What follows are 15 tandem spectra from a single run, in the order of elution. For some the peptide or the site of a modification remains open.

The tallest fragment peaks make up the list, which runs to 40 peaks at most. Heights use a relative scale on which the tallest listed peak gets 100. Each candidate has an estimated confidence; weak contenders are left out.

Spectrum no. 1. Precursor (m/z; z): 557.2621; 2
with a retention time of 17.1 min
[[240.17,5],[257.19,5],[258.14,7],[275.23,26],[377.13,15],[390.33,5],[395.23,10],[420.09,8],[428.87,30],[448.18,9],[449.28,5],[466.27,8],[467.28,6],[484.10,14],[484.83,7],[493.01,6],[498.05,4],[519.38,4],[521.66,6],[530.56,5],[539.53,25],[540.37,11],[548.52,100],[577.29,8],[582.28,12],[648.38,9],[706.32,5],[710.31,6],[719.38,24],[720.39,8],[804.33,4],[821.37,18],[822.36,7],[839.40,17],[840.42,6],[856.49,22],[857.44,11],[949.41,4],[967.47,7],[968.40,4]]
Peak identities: {"548.52": "parent-H2O++", "428.87": "y7++", "275.23": "y2", "719.38": "y6", "856.49": "y7", "821.37": "b7-H2O", "839.40": "b7", "377.13": "b3-H2O", "857.44": "y7 iso1", "395.23": "b3", "448.18": "b4-H2O", "648.38": "y5", "720.39": "y6 iso1", "466.27": "b4", "577.29": "b5-H2O", "258.14": "b2", "493.01": "y8++", "840.42": "b7 iso1", "240.17": "b2-H2O", "257.19": "y2-H2O", "706.32": "b6-H2O", "390.33": "y3", "519.38": "y4", "949.41": "b8-H2O"}
Sequence: EQHAEEDKK
Match confidence: 99%
Lower-ranked matches: -
Modified residues: none | Precursor error: -0.2 ppm | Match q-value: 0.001 | Peptide ends: one end was not made by the enzyme | Residues whose order the peaks leave open: none

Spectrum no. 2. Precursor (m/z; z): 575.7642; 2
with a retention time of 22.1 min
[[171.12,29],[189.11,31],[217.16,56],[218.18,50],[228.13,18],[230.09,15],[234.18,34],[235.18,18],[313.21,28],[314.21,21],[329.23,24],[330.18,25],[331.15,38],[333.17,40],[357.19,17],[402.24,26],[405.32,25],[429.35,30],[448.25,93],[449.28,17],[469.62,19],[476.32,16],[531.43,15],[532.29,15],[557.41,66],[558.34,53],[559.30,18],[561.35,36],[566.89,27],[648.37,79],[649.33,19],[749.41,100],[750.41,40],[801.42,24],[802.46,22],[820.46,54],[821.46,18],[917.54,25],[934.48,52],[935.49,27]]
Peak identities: {"749.41": "y7", "448.25": "y4", "648.37": "y6", "217.16": "b2", "820.46": "y8", "934.48": "y9", "750.41": "y7 iso1", "333.17": "y3", "331.15": "b3", "561.35": "y5", "189.11": "a2", "313.21": "b3-H2O", "935.49": "y9 iso1", "566.89": "parent-H2O++", "402.24": "b4", "917.54": "y9-NH3", "801.42": "b8-NH3", "649.33": "y6 iso1", "821.46": "y8 iso1", "449.28": "y4 iso1"}
Sequence: TDNATSLN[+0.9840]DAK
Match confidence: 99%
Lower-ranked matches: -
Modified residues: deamidation on N8 | Precursor error: -1.0 ppm | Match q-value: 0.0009 | Residues whose order the peaks leave open: T1-D2, D9-K11

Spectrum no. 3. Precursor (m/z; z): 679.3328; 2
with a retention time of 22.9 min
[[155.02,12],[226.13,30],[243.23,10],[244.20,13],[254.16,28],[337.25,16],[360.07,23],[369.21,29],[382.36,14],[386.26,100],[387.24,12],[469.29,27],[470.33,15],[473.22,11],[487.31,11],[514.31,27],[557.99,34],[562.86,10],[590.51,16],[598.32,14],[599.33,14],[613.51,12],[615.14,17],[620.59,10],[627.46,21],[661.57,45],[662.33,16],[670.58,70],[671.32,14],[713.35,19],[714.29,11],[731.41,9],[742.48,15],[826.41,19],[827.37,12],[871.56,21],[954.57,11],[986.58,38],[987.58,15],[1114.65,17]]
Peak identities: {"386.26": "y4", "670.58": "parent-H2O++", "986.58": "y9", "557.99": "y10++", "226.13": "b2-H2O", "369.21": "y4-NH3", "514.31": "y5", "469.29": "b4-H2O", "627.46": "y6", "871.56": "y8", "713.35": "b6-H2O", "826.41": "b7-H2O", "615.14": "y11++", "1114.65": "y10", "987.58": "y9 iso1", "742.48": "y7", "599.33": "b5-NH3", "598.32": "b5-H2O", "244.20": "b2", "387.24": "y4 iso1", "613.51": "b11++", "954.57": "b8-H2O", "487.31": "b4", "731.41": "b6"}
Sequence: ENKDEDLKPGVN
Match confidence: 99%
Lower-ranked matches: -
Modified residues: none | Precursor error: -0.8 ppm | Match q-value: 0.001 | Peptide ends: one end was not made by the enzyme | Residues whose order the peaks leave open: P9-V11

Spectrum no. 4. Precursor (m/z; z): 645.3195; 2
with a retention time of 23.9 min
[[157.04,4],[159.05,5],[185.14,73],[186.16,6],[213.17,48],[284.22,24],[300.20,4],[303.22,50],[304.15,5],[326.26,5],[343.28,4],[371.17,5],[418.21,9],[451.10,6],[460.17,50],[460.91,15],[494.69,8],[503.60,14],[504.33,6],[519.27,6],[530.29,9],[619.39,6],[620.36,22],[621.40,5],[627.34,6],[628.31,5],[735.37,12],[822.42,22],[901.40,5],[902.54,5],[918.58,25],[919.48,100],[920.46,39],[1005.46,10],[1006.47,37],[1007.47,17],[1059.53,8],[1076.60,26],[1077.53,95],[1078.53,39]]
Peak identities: {"919.48": "y9", "1077.53": "y11", "185.14": "a2", "460.17": "y9++", "303.22": "y3", "213.17": "b2", "920.46": "y9 iso1", "1078.53": "y11 iso1", "1006.47": "y10", "284.22": "b3", "620.36": "y6", "822.42": "y8", "1007.47": "y10 iso1", "503.60": "y10++", "735.37": "y7", "418.21": "y4", "530.29": "y11-H2O++", "1059.53": "y11-H2O", "519.27": "y5", "371.17": "b4", "901.40": "y9-H2O", "621.40": "y6 iso1", "343.28": "a4"}
Sequence: VIASPSDTTN[+0.9840]AGR
Match confidence: 98%
Lower-ranked matches: -
Modified residues: deamidation on N10 | Precursor error: -1.1 ppm | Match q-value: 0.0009 | Residues whose order the peaks leave open: V1-I2, A11-R13

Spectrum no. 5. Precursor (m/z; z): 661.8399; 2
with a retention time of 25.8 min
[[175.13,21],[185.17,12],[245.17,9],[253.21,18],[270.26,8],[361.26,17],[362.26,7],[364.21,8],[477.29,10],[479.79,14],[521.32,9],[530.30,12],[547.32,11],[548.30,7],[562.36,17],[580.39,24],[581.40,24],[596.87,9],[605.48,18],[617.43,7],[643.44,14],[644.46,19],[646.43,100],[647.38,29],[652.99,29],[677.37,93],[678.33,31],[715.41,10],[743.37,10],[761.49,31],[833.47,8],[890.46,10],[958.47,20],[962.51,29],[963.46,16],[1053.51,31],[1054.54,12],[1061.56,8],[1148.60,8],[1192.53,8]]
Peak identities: {"646.43": "y6", "677.37": "b5", "678.33": "b5 iso1", "1053.51": "y9", "761.49": "y7", "962.51": "b8", "647.38": "y6 iso1", "652.99": "parent-H2O++", "175.13": "y1", "253.21": "b2-NH3", "605.48": "y10++", "562.36": "b4", "361.26": "y3", "963.46": "b8 iso1", "1054.54": "y9 iso1", "890.46": "y8", "743.37": "y7-H2O", "245.17": "y2-NH3", "1061.56": "b9", "1148.60": "b10", "833.47": "b7", "270.26": "b2", "1192.53": "y10-NH3"}
Sequence: IRYEN[+0.9840]GVEVSR
Match confidence: 99%
Lower-ranked matches: -
Modified residues: deamidation on N5 | Precursor error: +2.0 ppm | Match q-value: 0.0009 | Residues whose order the peaks leave open: G6-V7

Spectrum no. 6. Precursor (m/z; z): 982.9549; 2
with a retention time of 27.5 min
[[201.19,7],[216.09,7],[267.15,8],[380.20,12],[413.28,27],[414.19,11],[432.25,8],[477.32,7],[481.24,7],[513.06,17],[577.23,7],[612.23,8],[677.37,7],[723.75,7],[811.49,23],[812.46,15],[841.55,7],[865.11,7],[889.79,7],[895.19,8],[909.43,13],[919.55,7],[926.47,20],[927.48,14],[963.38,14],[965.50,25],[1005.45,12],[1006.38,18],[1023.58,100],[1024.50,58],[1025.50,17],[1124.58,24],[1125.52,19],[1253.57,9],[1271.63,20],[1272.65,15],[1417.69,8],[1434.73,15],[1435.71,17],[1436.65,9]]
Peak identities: {"1023.58": "y9", "1024.50": "y9 iso1", "413.28": "y3", "1124.58": "y10", "811.49": "y7", "926.47": "y8", "1271.63": "y11", "1125.52": "y10 iso1", "1272.65": "y11 iso1", "812.46": "y7 iso1", "1434.73": "y12", "927.48": "y8 iso1", "909.43": "y8-NH3", "1005.45": "y9-H2O", "1253.57": "y11-H2O", "1417.69": "y12-NH3", "677.37": "b6-NH3", "201.19": "b2", "841.55": "b7"}
Sequence: VTNSEYFTPN[+0.9840]GNNIHEK
Match confidence: 70%
Lower-ranked matches: VTNSEYFTPNGNN[+0.9840]IHEK (confidence 10%); VTNSEYFTPNGN[+0.9840]NIHEK (confidence 10%)

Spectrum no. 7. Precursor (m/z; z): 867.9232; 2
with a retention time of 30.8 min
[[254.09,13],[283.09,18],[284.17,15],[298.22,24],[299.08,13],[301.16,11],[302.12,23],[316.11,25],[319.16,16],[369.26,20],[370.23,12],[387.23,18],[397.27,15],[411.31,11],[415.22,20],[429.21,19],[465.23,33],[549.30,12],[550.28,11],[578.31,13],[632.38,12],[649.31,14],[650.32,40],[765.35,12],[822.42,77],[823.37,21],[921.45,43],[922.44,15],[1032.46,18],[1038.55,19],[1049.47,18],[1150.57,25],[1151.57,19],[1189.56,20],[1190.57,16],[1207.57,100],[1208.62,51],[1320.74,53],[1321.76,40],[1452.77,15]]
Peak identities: {"1207.57": "y12", "822.42": "y8", "1320.74": "y13", "1208.62": "y12 iso1", "921.45": "y9", "650.32": "y6", "1321.76": "y13 iso1", "1150.57": "y11", "302.12": "b3", "823.37": "y8 iso1", "1189.56": "y12-H2O", "415.22": "b4", "1151.57": "y11 iso1", "1032.46": "y10-NH3", "387.23": "a4", "1049.47": "y10", "319.16": "y3", "397.27": "b4-H2O", "922.44": "y9 iso1", "765.35": "y7", "549.30": "y5", "632.38": "y6-H2O", "301.16": "y3-H2O"}
Sequence: VN[+0.9840]SILGTQVGDTTEDGK
Match confidence: 95%
Lower-ranked matches: -
Modified residues: deamidation on N2 | Precursor error: -0.1 ppm | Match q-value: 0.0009 | Residues whose order the peaks leave open: V1-S3, T13-E14, D15-K17

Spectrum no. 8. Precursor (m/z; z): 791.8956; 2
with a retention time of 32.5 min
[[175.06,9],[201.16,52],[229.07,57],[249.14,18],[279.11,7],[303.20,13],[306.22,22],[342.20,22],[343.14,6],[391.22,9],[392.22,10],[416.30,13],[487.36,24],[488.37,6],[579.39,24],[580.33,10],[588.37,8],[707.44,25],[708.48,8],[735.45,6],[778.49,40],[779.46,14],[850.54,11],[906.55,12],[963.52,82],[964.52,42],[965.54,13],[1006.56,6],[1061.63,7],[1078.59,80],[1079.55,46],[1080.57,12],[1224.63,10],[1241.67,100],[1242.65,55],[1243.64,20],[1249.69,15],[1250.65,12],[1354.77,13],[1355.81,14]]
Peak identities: {"1241.67": "y10", "963.52": "y8", "1078.59": "y9", "229.07": "b2", "1242.65": "y10 iso1", "201.16": "a2", "1079.55": "y9 iso1", "964.52": "y8 iso1", "778.49": "y6", "707.44": "y5", "579.39": "y4", "487.36": "b4-H2O", "342.20": "b3", "779.46": "y6 iso1", "1355.81": "y11 iso1", "1354.77": "y11", "416.30": "y3", "303.20": "y2", "906.55": "y7", "580.33": "y4 iso1", "1224.63": "y10-NH3", "175.06": "y1", "708.48": "y5 iso1", "1061.63": "y9-NH3", "488.37": "b4-H2O iso1"}
Sequence: DIIYDGQAQYLQR
Match confidence: 99%
Lower-ranked matches: -
Modified residues: none | Precursor error: -1.3 ppm | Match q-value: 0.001 | Peptide ends: one end was not made by the enzyme | Residues whose order the peaks leave open: D1-I2

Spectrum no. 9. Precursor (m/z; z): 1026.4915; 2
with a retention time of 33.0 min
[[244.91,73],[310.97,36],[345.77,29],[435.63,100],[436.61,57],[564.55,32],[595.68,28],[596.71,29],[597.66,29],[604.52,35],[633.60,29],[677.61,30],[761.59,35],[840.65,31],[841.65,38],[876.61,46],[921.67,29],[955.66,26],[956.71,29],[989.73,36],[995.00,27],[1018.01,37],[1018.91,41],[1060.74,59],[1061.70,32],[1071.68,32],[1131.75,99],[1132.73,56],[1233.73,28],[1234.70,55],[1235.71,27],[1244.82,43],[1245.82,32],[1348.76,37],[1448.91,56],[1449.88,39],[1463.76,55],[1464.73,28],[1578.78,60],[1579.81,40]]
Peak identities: {"1131.75": "y12", "1060.74": "y11", "1448.91": "y15", "1132.73": "y12 iso1", "876.61": "y9", "1244.82": "y13", "1449.88": "y15 iso1", "989.73": "y10", "604.52": "b5", "761.59": "y8", "1245.82": "y13 iso1", "1061.70": "y11 iso1", "633.60": "y7", "921.67": "b8"}
Sequence: MKNDN[+0.9840]GFIAALDQSGGSTPK
Match confidence: 65%
Lower-ranked matches: MKN[+0.9840]DNGFIAALDQSGGSTPK (confidence 5%)

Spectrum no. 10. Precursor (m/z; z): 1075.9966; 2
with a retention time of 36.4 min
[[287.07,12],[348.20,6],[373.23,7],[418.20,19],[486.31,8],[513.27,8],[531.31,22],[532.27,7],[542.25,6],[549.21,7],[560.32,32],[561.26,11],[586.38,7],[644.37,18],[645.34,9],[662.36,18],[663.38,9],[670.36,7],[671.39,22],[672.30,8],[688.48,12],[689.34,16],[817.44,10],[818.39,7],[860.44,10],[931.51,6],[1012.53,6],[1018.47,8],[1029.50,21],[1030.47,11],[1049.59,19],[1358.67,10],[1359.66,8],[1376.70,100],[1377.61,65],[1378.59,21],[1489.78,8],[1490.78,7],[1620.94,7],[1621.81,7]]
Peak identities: {"1376.70": "y15", "1377.61": "y15 iso1", "560.32": "y6", "671.39": "y7-NH3", "531.31": "b5", "418.20": "b4", "644.37": "b6-H2O", "662.36": "b6", "287.07": "b3", "688.48": "y7", "561.26": "y6 iso1", "1358.67": "y15-H2O", "860.44": "y9", "663.38": "b6 iso1", "1018.47": "y11", "513.27": "b5-H2O", "1489.78": "y16", "672.30": "y7-NH3 iso1", "1490.78": "y16 iso1", "532.27": "b5 iso1", "1620.94": "y17", "670.36": "y7-H2O", "1621.81": "y17 iso1", "931.51": "y10", "348.20": "y4", "542.25": "y6-H2O"}
Sequence: ASQMIMIPGGFSAGDQPN[+0.9840]GSGK
Match confidence: 95%
Lower-ranked matches: -
Modified residues: deamidation on N18 | Precursor error: +0.7 ppm | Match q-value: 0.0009 | Residues whose order the peaks leave open: A1-Q3, P8-F11, G14-D15, P17-N18, G19-K22

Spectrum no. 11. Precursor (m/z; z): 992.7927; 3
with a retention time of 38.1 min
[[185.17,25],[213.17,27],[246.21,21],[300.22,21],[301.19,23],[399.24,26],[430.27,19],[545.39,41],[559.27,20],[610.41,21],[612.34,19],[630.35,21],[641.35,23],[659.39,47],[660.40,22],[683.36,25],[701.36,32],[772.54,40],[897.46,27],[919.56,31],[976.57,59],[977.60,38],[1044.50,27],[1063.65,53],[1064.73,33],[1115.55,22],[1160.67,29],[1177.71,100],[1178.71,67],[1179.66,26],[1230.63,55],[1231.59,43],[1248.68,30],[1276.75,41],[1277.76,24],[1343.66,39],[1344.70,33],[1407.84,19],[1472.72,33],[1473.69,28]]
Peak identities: {"1177.71": "y11", "1178.71": "y11 iso1", "976.57": "y9", "1063.65": "y10", "659.39": "y6", "1276.75": "y12", "545.39": "y5", "772.54": "y7", "977.60": "y9 iso1", "1064.73": "y10 iso1", "701.36": "b8", "919.56": "y8", "1160.67": "y11-NH3", "683.36": "b8-H2O", "1277.76": "y12 iso1", "641.35": "y6-H2O", "301.19": "a4", "660.40": "y6 iso1", "630.35": "b7", "246.21": "y2", "559.27": "b6", "612.34": "b7-H2O", "1407.84": "y13", "430.27": "b5"}
Sequence: GGDVTEAAYTNTDSGEMVNSGFLNGLEVK picked at isotope +1
Match confidence: 99%
Lower-ranked matches: -
Modified residues: none | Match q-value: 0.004 | Residues whose order the peaks leave open: G1-T5, Y9-E16, G25-E27, V28-K29

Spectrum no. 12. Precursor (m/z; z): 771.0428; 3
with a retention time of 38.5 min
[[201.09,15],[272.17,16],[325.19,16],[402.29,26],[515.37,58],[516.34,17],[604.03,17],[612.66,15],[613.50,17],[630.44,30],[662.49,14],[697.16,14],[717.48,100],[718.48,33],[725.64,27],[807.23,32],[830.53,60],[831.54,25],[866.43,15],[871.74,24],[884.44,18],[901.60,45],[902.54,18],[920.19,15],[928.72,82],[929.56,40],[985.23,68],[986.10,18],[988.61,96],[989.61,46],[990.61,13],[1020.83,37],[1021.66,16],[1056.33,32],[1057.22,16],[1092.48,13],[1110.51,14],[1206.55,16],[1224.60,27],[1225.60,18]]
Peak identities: {"717.48": "y7", "988.61": "y10", "928.72": "y17++", "985.23": "y18++", "830.53": "y8", "515.37": "y5", "989.61": "y10 iso1", "901.60": "y9", "1020.83": "y19++", "718.48": "y7 iso1", "1056.33": "y20++", "807.23": "y15++", "630.44": "y6", "725.64": "y14++", "1224.60": "b11", "402.29": "y4", "831.54": "y8 iso1", "871.74": "y16++", "902.54": "y9 iso1", "1225.60": "b11 iso1", "604.03": "b11-H2O++", "516.34": "y5 iso1", "272.17": "b3", "325.19": "b4-H2O", "1206.55": "b11-H2O", "201.09": "b2", "612.66": "b11++", "697.16": "b13-H2O++", "662.49": "b12++", "1110.51": "b10", "1092.48": "b10-H2O"}
Sequence: EAAALNEYPENVSALSDLGIGR plus a sodium ion in place of a proton (+21.982 Da), site not determined
Match confidence: 90%
Lower-ranked matches: -

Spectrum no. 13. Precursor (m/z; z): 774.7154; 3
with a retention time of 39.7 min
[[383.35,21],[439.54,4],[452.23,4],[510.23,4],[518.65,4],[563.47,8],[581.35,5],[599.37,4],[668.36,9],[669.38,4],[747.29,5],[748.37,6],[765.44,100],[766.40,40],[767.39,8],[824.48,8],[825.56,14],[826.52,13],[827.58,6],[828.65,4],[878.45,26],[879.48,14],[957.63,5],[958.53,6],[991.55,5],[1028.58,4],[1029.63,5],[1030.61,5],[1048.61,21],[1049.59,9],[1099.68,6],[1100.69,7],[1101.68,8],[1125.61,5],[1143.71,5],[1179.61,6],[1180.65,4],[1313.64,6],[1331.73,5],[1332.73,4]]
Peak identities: {"765.44": "y6", "766.40": "y6 iso1", "878.45": "y7", "383.35": "y6++", "1048.61": "y9", "879.48": "y7 iso1", "1049.59": "y9 iso1", "668.36": "y5", "1179.61": "y10", "1313.64": "b14-H2O", "748.37": "y6-NH3", "1331.73": "b14", "1125.61": "b12-H2O", "991.55": "y8", "1143.71": "b12", "1332.73": "b14 iso1", "1180.65": "y10 iso1", "452.23": "y3", "599.37": "b6"}
Sequence: LGTPMVVDATSAMGILPSENYR
Match confidence: 90%
Lower-ranked matches: -
Modified residues: none | Precursor error: -6.5 ppm | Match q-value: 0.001 | Residues whose order the peaks leave open: L1-V6, V7-A12, S18-E19, N20-R22

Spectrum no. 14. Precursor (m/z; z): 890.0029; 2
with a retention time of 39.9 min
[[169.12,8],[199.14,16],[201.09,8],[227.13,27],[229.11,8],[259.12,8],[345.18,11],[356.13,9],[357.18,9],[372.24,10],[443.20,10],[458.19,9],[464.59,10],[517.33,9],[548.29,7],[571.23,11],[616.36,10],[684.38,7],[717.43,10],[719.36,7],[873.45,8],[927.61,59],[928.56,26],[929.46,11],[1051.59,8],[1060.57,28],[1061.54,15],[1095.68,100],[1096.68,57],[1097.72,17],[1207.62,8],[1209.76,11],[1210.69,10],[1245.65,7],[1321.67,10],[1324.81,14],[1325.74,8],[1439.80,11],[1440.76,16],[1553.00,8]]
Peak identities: {"1095.68": "y11", "927.61": "y9", "1096.68": "y11 iso1", "227.13": "b2", "928.56": "y9 iso1", "199.14": "a2", "1324.81": "y13", "1439.80": "y14", "345.18": "y3", "717.43": "y7", "464.59": "y9++", "1210.69": "y12", "616.36": "y6", "1325.74": "y13 iso1", "1553.00": "y15", "548.29": "y11++", "684.38": "b6"}
Sequence: ILLDNN[+0.9840]PAPLTGLTGLR
Match confidence: 70%
Lower-ranked matches: ILLDN[+0.9840]NPAPLTGLTGLR (confidence 30%)

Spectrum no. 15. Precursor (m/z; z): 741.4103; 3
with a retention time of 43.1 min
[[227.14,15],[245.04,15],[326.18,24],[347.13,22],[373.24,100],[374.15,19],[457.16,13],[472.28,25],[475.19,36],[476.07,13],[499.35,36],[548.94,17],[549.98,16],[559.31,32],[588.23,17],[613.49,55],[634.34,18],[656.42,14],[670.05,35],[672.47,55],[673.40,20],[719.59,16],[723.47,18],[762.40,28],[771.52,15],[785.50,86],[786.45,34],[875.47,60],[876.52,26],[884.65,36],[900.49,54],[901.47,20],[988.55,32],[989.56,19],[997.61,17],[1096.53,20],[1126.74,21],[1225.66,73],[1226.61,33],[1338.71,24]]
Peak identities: {"373.24": "y3", "785.50": "y7", "1225.66": "b11", "613.49": "b11++ or y11++", "672.47": "y6", "900.49": "b8", "884.65": "y8", "499.35": "b9++ or y9++", "670.05": "b12++", "786.45": "y7 iso1", "1226.61": "b11 iso1", "559.31": "y5", "472.28": "y4", "1338.71": "b12", "1126.74": "y10", "901.47": "b8 iso1", "1096.53": "b10", "673.40": "y6 iso1", "374.15": "y3 iso1", "997.61": "y9", "548.94": "b10++", "719.59": "b13++", "771.52": "b7", "227.14": "b2-H2O", "245.04": "b2"}
Sequence: DEN[+0.9840]GKLLEPVELVIISVPEK
Match confidence: 95%
Lower-ranked matches: -
Modified residues: deamidation on N3 | Precursor error: -0.1 ppm | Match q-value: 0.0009 | Residues whose order the peaks leave open: D1-E2, N3-L7, P9-V10, P18-K20

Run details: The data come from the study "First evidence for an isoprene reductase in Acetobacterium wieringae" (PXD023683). The protease used was trypsin. Instrument and fragmentation method: Orbitrap Fusion Lumos, HCD. Fragment m/z values are accurate only to about 0.5.